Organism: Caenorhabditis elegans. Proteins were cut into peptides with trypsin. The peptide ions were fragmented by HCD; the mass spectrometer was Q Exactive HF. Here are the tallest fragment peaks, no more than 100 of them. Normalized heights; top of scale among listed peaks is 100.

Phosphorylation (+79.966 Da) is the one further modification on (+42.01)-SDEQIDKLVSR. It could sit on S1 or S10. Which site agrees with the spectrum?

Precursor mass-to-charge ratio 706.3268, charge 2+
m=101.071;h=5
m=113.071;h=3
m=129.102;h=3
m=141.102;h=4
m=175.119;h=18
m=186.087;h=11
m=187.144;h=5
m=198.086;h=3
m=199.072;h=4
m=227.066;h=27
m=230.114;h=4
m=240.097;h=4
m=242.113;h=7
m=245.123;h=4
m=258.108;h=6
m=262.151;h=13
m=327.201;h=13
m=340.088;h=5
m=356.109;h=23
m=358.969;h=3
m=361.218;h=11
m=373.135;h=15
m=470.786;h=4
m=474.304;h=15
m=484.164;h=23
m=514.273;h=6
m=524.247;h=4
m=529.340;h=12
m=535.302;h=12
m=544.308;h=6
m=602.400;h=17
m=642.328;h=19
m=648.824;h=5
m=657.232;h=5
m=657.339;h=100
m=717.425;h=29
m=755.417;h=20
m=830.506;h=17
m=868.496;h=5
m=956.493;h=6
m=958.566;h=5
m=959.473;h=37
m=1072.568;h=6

Assigned site S1: (+42.01)-S(+79.97)DEQIDKLVSR. Modification at S1 explains y(5) at 602.400, y(6) at 717.425 and y(7) at 830.506; modification at S10 does not.

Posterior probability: 99%
Assignments: [(175.119, "y(1)"), (262.151, "y(2)"), (361.218, "y(3)"), (474.304, "y(4)"), (602.400, "y(5)"), (717.425, "y(6)"), (830.506, "y(7)"), (958.566, "y(8)"), (544.308, "y(9)++"), (245.123, "y(2)-NH3"), (470.786, "y(8)-H2O++"), (535.302, "y(9)-H2O++"), (227.066, "b(2)-H3PO4"), (356.109, "b(3)-H3PO4"), (484.164, "b(4)-H3PO4"), (657.339, "prec-H3PO4++"), (230.114, "EQ-CO internal"), (240.097, "EQ-H2O internal"), (258.108, "EQ internal"), (373.135, "DEQ internal"), (101.071, "Imm-Q")]